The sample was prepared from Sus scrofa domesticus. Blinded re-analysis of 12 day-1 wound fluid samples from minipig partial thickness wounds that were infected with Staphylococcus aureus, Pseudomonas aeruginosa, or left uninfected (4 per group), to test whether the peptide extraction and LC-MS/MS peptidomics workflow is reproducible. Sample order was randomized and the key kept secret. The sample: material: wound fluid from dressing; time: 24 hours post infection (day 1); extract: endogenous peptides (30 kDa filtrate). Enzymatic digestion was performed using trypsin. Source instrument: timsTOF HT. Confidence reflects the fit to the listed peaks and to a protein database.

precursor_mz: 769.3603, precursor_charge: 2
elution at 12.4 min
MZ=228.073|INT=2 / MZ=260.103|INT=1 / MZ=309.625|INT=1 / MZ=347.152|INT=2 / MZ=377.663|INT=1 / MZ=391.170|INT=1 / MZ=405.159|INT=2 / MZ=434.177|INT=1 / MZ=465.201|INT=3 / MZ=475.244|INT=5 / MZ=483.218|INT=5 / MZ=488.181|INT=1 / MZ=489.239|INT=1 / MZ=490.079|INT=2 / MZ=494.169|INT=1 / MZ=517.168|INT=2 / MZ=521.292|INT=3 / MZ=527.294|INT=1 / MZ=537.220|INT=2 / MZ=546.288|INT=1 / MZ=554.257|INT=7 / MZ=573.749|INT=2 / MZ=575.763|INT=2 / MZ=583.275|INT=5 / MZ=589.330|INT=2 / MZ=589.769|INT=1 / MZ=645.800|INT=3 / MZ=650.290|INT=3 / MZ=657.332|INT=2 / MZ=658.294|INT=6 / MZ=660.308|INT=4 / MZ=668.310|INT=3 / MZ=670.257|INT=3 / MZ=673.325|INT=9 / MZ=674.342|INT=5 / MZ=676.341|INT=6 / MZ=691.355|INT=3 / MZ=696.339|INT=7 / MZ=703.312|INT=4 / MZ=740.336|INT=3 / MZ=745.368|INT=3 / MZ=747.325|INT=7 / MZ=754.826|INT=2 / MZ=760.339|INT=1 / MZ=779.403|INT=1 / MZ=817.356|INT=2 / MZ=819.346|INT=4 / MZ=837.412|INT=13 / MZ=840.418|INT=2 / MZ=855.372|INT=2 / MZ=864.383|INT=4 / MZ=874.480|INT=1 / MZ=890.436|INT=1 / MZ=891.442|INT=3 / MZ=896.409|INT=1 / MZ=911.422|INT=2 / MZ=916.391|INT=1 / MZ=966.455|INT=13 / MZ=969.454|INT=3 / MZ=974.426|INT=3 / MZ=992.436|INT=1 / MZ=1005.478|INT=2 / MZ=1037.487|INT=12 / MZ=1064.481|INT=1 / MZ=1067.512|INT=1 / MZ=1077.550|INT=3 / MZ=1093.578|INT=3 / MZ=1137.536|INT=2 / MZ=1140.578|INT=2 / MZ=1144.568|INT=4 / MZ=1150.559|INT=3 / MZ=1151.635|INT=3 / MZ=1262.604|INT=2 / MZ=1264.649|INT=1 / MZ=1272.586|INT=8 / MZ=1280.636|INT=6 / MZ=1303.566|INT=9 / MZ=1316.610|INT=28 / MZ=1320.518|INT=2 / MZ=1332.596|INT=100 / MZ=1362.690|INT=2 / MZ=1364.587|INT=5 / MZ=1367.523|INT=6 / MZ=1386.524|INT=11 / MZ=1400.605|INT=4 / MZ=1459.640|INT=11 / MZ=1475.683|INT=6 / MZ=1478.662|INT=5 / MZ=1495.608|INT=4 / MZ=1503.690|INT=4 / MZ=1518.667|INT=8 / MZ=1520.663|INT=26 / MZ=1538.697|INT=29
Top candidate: EGGGSLAEYQAKAQE, probability 99%
Mods: none
Molecular formula: C64H100N18O26
Calculated monoisotopic mass: 1536.7056 Da
Precursor mass error: +0.3 ppm
Bond coverage: 10 of 14
Neutral mass: 1536.706 Da
Specificity: one end was not made by the enzyme
Residues whose order the peaks leave open: E1-G2, G3-S5, Q14-E15
Explained peaks: y3 347.152 | y4 475.244 | b6-H2O 483.218 | y5 546.288 | b7-H2O 554.257 | y6-NH3 657.332 | y6 674.342 | y13^2+ 676.341 | y14-NH3^2+ 696.339 | y7 837.412 | b9 864.383 | y8 966.455 | b10-H2O 974.426 | b10 992.436 | y9 1037.487 | y10 1150.559 | b13 1262.604